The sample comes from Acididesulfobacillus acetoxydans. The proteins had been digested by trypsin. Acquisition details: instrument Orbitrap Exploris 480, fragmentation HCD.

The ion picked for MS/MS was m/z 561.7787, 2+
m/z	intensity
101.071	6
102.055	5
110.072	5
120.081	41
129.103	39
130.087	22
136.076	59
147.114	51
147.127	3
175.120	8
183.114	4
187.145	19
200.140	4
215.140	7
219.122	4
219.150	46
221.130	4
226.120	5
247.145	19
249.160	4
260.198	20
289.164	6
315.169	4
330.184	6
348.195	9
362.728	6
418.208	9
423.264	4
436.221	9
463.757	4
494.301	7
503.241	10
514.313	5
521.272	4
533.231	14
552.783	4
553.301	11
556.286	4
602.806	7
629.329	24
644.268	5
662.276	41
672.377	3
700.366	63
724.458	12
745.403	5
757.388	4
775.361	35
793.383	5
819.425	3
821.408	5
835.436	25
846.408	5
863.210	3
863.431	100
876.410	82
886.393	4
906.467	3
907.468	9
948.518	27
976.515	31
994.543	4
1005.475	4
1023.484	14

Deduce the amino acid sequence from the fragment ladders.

Neutral mass 1121.543 Da (precursor m/z 561.7787, 2+).

We read the y series from the C-terminus, starting from water plus a proton (19.018):
y1 175.120: +156.102 = R
y2 289.164: +114.044 = N
y3 418.208: +129.044 = E
y4 533.231: +115.023 = D
y5 662.276: +129.045 = E
y6 775.361: +113.085 = L/I
y7 876.410: +101.049 = T
y8 1023.484: +147.074 = F
Between the last y ion and the whole peptide (MH+): 99.07 = V

b series read N-terminus first; origin at a proton (1.007):
b2 247.145: +246.138 = a gap, perhaps F + V
b3 348.195: +101.050 = T

The match is VFTLEDENR (calculated mass 1121.535 Da). Note that the steps do not separate L from I.

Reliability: 0.99
Fragment ions: 175.120 y1; 289.164 y2; 418.208 y3; 533.231 y4; 662.276 y5; 775.361 y6; 876.410 y7; 1023.484 y8; 247.145 b2; 348.195 b3; 644.268 y5-H2O; 1005.475 y8-H2O; 503.241 y8-H2O++; 330.184 b3-H2O; 219.150 a2; 552.783 prec-H2O++; 102.055 immonium E; 120.081 immonium F
Likely also present: RETLEAYIK/2 at m/z 561.81, with 147.114 y1; 260.198 y2; 423.264 y3; 494.301 y4; 629.329 b5; 700.366 b6; 863.431 b7; 976.515 b8